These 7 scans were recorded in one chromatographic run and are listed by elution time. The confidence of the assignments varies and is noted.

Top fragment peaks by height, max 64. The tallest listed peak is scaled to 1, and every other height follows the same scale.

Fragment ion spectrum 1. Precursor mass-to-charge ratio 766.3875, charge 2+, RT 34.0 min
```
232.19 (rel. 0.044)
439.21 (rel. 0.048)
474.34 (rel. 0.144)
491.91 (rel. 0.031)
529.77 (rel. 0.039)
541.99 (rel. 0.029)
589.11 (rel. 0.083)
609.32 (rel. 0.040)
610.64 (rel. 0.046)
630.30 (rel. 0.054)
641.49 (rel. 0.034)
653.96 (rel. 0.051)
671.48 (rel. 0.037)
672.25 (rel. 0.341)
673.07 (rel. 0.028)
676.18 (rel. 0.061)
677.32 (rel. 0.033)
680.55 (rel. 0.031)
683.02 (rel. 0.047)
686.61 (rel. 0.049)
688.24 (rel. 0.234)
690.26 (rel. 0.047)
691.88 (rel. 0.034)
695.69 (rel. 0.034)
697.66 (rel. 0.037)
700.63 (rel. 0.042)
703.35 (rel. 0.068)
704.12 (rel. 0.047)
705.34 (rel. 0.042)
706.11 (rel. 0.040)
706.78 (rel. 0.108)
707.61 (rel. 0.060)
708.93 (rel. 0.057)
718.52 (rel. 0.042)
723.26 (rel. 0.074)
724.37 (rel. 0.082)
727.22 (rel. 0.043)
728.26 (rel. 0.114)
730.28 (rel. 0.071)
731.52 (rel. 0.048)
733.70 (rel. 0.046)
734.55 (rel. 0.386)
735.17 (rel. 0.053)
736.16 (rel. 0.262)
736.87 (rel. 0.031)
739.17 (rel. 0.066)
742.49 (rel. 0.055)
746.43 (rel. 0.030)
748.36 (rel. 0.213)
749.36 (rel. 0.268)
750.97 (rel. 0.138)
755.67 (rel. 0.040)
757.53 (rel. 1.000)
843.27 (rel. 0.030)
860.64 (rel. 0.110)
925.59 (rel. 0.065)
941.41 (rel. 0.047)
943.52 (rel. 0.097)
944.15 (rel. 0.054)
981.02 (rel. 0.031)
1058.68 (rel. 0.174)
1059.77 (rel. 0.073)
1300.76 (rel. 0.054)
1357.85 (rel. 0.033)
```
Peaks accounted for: y2 +GR = 232.19; y4 +LE = 474.34; y5 +D = 589.11; y7 +RD = 860.64; b4 = 672.25; b6 +RD = 943.52; b7 +D = 1058.68; b9 +LE = 1300.76; b10 +G = 1357.85; b6-18 = 925.59; precursor-18^2 = 757.53; b4 M+1 = 673.07; b7 M+1 = 1059.77
Peptide call: [+229.1629]-AQQDRDDLEGR (confidence 75%)

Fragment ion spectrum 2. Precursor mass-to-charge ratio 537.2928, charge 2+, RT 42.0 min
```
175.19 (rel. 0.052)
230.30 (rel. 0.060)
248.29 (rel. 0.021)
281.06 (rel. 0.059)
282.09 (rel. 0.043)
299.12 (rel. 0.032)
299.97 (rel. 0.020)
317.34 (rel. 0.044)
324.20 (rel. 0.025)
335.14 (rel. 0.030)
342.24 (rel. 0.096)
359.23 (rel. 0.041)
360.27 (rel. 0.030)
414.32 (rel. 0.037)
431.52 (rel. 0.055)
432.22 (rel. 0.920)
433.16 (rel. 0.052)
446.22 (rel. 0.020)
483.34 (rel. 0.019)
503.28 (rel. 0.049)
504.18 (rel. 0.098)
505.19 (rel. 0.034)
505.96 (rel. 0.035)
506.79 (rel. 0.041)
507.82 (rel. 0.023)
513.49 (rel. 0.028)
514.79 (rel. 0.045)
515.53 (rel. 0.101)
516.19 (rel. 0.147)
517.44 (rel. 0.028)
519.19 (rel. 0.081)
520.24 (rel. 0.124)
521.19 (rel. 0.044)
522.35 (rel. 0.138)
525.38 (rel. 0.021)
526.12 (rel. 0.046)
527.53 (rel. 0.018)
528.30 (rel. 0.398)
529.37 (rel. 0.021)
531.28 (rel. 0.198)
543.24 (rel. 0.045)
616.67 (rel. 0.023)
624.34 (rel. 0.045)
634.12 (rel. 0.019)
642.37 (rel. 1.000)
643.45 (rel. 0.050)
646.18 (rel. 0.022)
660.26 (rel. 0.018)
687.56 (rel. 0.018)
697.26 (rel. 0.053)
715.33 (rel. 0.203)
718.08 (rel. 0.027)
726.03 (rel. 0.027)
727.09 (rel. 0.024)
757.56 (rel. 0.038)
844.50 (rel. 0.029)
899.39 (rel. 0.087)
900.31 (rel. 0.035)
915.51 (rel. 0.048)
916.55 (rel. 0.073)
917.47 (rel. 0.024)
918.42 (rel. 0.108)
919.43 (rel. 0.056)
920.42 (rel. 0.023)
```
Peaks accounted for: y1 +R = 175.19; y3 +PS = 359.23; y4 +S = 446.22; y5 +P = 543.24; y6 +V = 642.37; b1 +[+229.1629]-S = 317.34; b2 +D = 432.22; b3 +V = 531.28; b5 +PS = 715.33; b7 +PS = 899.39; y3-17 = 342.24; y6-18 = 624.34; a3 = 503.28; precursor-18^2 = 528.30; b2 M+1 = 433.16; y6 M+1 = 643.45; b7 M+1 = 900.31
Peptide call: [+229.1629]-SDVPSPSR (confidence 90%)

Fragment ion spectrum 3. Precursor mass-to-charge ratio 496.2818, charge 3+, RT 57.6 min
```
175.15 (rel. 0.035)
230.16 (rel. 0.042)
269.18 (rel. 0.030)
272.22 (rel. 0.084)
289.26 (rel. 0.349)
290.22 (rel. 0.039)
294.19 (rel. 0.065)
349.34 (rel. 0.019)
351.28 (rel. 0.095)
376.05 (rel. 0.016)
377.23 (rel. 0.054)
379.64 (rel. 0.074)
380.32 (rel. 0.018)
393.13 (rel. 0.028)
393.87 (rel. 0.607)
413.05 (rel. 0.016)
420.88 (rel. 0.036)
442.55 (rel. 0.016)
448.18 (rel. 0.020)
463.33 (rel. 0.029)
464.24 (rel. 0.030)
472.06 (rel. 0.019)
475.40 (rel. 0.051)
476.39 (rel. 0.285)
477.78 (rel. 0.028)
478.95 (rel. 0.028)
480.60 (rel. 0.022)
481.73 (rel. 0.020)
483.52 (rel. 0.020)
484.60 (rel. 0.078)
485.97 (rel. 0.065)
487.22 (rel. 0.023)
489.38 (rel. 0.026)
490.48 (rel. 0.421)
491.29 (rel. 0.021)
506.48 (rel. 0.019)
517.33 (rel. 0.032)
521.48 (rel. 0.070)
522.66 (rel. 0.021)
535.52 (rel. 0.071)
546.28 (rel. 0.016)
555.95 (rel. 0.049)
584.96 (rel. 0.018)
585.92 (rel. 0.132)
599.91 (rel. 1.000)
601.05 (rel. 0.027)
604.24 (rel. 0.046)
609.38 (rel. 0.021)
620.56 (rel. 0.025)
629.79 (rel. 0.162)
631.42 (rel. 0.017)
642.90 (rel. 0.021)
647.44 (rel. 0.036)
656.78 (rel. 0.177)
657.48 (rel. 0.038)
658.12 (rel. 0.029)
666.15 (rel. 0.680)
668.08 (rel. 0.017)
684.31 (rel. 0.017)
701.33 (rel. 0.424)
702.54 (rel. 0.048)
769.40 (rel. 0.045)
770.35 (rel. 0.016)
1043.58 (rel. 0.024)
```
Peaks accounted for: y1 +R = 175.15; y2 +N = 289.26; y4 +VE = 517.33; y5 +S = 604.24; y6 +P = 701.33; y6^2 = 351.28; y10^2 = 555.95; b1 +[+229.1629]-F = 377.23; b2 +V = 476.39; b5^2 +PGR = 393.87; b7^2 +PS = 485.97; b8^2 +V = 535.52; b9^2 +E = 599.91; b10^2 +N = 656.78; y2-17 = 272.22; precursor-18^3 = 490.48
Peptide call: [+229.1629]-FVPGRPSVENR (confidence 95%)

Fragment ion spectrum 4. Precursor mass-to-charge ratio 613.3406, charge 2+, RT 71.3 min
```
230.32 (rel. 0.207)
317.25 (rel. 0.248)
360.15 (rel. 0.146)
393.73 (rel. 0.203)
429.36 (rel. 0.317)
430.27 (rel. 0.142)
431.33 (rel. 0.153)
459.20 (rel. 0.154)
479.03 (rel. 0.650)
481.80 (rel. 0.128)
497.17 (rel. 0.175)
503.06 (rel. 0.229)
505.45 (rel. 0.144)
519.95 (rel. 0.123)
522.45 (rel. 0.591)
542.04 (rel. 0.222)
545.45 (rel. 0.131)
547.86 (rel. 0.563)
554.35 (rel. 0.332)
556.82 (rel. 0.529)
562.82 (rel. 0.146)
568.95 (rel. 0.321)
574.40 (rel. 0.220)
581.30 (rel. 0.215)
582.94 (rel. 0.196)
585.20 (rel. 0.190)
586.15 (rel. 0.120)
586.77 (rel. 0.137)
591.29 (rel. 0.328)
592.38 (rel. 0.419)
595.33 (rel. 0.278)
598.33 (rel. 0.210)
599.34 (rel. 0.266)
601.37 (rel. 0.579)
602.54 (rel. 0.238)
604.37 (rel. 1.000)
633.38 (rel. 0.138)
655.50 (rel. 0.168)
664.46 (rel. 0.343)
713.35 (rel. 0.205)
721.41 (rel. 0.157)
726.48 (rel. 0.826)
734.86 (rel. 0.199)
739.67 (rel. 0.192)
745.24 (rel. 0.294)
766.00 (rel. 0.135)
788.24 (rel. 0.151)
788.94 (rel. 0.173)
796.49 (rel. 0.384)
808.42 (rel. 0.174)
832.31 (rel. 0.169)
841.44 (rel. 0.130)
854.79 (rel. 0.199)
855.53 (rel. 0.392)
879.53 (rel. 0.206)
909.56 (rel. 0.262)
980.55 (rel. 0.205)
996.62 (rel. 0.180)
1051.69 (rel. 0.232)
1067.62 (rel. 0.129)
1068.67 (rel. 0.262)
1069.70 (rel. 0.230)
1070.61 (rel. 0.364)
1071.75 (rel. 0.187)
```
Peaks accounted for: y5 = 505.45; y8 +GSF = 796.49; y9 +L = 909.56; b1 +[+229.1629]-S = 317.25; b4 +LGS = 574.40; b5 +F = 721.41; b6 +S = 808.42; b7 +A = 879.53; b8 +T = 980.55; b9 +A = 1051.69; precursor-18^2 = 604.37
Peptide call: [+229.1629]-SLGSFSATAR (confidence 98%)

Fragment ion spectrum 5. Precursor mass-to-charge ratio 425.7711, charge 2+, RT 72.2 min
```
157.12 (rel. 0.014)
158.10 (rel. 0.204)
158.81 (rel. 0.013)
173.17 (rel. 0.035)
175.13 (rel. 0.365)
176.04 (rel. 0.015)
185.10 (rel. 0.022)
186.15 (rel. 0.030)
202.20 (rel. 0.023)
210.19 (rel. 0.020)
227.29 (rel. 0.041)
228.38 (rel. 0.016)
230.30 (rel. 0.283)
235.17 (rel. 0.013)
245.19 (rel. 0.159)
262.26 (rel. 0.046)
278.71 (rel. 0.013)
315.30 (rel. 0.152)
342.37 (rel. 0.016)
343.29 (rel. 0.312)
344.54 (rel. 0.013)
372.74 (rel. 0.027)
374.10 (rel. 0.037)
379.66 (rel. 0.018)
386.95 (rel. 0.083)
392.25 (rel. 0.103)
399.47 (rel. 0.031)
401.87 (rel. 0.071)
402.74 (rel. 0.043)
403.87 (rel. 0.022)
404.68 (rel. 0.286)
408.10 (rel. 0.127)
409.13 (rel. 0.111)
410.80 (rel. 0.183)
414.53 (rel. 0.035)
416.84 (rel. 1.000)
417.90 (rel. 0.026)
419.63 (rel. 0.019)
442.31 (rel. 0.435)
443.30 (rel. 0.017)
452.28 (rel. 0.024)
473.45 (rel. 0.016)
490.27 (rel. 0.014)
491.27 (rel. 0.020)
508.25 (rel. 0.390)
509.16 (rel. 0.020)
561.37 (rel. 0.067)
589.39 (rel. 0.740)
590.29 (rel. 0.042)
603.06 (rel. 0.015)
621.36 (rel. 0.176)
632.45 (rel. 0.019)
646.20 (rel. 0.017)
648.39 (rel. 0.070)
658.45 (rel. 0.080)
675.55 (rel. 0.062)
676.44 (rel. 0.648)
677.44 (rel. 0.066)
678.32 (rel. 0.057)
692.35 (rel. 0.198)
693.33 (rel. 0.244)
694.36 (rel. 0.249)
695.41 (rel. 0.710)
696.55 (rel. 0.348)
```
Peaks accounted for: none made
Peptide call: no confident match

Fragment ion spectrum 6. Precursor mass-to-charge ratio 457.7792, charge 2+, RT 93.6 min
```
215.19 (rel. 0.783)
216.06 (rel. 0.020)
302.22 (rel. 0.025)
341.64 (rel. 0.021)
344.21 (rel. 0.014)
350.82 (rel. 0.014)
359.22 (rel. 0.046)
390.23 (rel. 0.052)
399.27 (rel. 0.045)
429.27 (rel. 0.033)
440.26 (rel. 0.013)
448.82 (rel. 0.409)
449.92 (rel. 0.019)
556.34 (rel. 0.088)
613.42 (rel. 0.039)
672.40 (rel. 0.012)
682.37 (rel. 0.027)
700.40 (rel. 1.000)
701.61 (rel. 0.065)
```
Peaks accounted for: y2 +PV = 215.19; y3 +S = 302.22; y4 +G = 359.22; b2 +[+229.1629]-GG = 344.21; b4 +LV = 556.34; b5 +G = 613.42; b6 +S = 700.40; b6-18 = 682.37; a3 = 429.27; precursor-18^2 = 448.82
Peptide call: [+229.1629]-GGLVGSPV (confidence 90%)

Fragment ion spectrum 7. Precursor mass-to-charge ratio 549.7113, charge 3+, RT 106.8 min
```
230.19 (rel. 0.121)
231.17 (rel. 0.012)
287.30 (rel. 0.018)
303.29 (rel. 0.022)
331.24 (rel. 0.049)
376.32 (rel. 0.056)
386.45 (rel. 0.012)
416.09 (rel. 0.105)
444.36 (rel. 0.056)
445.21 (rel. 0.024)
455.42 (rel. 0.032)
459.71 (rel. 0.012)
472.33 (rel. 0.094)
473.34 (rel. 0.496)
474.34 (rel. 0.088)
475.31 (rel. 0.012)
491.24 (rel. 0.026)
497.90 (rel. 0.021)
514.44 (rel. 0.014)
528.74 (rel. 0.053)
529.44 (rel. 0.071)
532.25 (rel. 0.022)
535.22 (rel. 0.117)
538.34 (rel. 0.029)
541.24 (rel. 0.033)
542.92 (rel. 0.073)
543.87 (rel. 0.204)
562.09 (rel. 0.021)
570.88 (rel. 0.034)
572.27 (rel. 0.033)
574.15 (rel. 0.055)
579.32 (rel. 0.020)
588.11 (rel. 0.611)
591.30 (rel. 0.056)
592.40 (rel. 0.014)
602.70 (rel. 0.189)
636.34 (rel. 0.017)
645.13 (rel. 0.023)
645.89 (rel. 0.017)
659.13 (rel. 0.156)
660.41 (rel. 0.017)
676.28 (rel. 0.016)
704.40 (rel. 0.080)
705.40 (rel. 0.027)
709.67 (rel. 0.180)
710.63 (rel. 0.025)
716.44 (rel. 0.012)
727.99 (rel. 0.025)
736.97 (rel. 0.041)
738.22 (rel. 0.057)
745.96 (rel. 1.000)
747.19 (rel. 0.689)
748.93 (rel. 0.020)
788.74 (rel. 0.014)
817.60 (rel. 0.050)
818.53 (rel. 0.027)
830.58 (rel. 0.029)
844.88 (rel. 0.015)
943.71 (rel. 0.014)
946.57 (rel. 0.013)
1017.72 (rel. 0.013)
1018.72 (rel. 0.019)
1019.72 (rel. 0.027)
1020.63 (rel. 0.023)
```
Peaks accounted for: y1 +K[+229.1629] = 376.32; y2 +P = 473.34; y3 +K[+229.1629] = 830.58; y3^2 = 416.09; y4 +L = 943.71; y4^2 = 472.33; y6^2 +FL = 602.70; y7^2 +L = 659.13; b1 +[+229.1629]-T = 331.24; b2 +L = 444.36; b3 +F = 591.30; b4 +L = 704.40; b5 +L = 817.60; b6^2 +K[+229.1629] = 588.11; y2-18 = 455.42; a1 = 303.29; precursor-18^3 = 543.87; y2 M+1 = 474.34; b3 M+1 = 592.40; b4 M+1 = 705.40; b5 M+1 = 818.53
Peptide call: [+229.1629]-TLFLLK[+229.1629]PK[+229.1629] (confidence 90%)

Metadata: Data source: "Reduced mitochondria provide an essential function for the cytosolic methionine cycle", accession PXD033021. Source species: Paratrimastix pyriformis. The sample: material: cells; tmt channels: differential centrifugation subcellular fractions (LOPIT). The proteins had been digested by trypsin. Acquired on Orbitrap Fusion with CID. Fragment m/z values are accurate only to about 0.5.